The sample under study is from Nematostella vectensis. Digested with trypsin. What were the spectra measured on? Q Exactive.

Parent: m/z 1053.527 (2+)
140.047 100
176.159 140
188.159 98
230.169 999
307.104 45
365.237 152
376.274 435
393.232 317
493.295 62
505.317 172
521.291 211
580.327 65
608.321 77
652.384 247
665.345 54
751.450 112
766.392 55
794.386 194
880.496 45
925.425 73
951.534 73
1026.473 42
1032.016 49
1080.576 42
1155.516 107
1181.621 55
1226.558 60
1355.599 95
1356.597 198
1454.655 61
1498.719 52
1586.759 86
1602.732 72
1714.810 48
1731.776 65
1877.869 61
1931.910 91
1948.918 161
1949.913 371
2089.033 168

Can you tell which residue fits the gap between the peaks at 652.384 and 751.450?
Subtraction gives 99.066, which matches the residue mass of valine (V) (99.068).

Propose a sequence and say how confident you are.
[+229.1629]-YQSGEMTEAEVFQ[+0.9840]K[+229.1629]
Posterior probability: 99%

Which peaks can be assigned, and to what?
230.169 = tag ion, 365.237 = a1+, 376.274 = y1+, 393.232 = b1+, 493.295 = a2+, 505.317 = y2+, 521.291 = b2+, 580.327 = a3+, 608.321 = b3+, 652.384 = y3+, 665.345 = b4+, 751.450 = y4+, 766.392 = a5+, 794.386 = b5+, 880.496 = y5+, 925.425 = b6+, 951.534 = y6+, 1026.473 = b7+, 1080.576 = y7+, 1155.516 = b8+, 1181.621 = y8+, 1226.558 = b9+, 1355.599 = b10+, 1454.655 = b11+, 1498.719 = y11+

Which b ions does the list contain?
b1, b2, b3, b4, b5, b6, b7, b8, b9, b10 and b11.

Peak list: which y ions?
y1, y2, y3, y4, y5, y6, y7, y8 and y11.

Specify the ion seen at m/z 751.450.
Ion y4+ is the peak at m/z 751.450: the last 4 residues (VFQK), charge 1+.

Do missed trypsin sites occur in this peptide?
No.